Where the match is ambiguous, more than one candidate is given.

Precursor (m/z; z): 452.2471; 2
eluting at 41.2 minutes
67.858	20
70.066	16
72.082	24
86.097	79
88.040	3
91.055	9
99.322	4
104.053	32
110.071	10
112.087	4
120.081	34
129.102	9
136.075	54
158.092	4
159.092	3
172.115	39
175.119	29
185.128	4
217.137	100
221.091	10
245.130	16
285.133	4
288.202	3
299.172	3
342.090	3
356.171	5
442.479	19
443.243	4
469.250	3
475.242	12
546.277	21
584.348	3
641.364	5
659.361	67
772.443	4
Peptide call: MILANWR
Estimated confidence: 99%
Not ruled out: none in contention
Mods: none | Chemical formula: C41H66N12O9S | Theoretical neutral mass: 902.4796 Da | Matched intensity: 58% | Species: Saccharomyces cerevisiae | Order not fixed by the main ion series: N5-W6
Fragment annotation: 86.097: imm. L/I; 104.053: imm. M; 112.087: imm. R-NH3; 158.092: y1-NH3; 159.092: imm. W; 175.119: y1; 185.128: int. LA; 217.137: a2; 245.130: b2; 299.172: int. LAN; 443.243: precursor-H2O 2+; 475.242: y3; 546.277: y4; 659.361: y5; 772.443: y6

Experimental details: Species sampled: Saccharomyces cerevisiae. Sample details: strain: BY4741; material: cells; genotype: ARD1-protein A tagged; treatment: bait Ard1p (NatA); extract: IgG affinity purification of translating ribosomes (sel-TRAP). Protein cleavage by trypsin. Instrument and fragmentation method: Q Exactive, HCD.